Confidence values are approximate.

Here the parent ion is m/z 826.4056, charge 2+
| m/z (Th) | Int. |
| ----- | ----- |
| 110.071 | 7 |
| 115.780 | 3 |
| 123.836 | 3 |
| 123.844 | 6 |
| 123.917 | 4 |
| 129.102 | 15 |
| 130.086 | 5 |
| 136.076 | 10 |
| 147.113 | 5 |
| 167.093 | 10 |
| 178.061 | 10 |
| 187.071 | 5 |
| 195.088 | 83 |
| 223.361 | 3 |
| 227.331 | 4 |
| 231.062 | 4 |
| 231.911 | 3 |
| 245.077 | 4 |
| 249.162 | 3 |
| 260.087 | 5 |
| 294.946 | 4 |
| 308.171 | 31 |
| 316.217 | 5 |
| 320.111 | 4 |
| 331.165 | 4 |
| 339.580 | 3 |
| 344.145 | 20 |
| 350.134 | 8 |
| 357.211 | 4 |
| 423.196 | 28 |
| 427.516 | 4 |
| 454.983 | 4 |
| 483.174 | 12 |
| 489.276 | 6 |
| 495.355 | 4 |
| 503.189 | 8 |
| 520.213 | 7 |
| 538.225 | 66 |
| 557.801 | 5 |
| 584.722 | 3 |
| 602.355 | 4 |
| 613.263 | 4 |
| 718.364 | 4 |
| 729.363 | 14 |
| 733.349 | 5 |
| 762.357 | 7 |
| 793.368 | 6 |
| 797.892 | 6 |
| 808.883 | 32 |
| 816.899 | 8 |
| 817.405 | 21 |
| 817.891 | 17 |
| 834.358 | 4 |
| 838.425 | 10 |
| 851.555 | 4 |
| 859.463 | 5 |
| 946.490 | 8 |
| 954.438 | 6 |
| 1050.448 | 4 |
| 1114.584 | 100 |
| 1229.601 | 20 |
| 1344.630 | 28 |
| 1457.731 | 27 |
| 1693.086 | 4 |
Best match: GHLDDPASQEIERGK
P(correct): 99%
Modifications: none
Elemental formula: C68H110N22O26
Theoretical neutral mass: 1650.7962 Da
Precursor mass error: +0.3 ppm
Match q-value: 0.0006
Taxon: Homo sapiens
Termini: one end was not made by the enzyme
Residues whose order the peaks leave open: P6-A7, Q9-E10, E12-G14
Peak labels: 110.07 = imm. H | 129.10 = y_1-H2O | 130.09 = y_1-NH3 | 147.11 = y_1 | 167.09 = a_2 | 195.09 = b_2 | 231.06 = DD internal | 308.17 = b_3 | 344.15 = LDD internal | 423.20 = b_4 | 489.28 = y_4 | 520.21 = b_5-H2O | 538.23 = b_5 | 557.80 = y_10++ | 602.36 = y_5 | 729.36 = y_13++ | 797.89 = y_14++ | 817.41 = precursor-H2O++ | 817.89 = precursor-NH3++ | 859.46 = y_7 | 946.49 = y_8 | 1050.45 = b_10 | 1114.58 = y_10 | 1229.60 = y_11 | 1344.63 = y_12 | 1457.73 = y_13

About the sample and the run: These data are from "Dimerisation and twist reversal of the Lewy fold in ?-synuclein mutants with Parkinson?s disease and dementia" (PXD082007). Organism of origin: Homo sapiens. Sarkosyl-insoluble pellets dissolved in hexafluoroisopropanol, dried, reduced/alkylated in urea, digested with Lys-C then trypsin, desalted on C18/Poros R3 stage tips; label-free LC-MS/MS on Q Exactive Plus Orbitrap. Experimental condition: material: brain; extract: sarkosyl-insoluble fraction; method: label-free LC-MS/MS, Q Exactive Plus. The proteins had been digested by trypsin. Fragment ions were generated by HCD.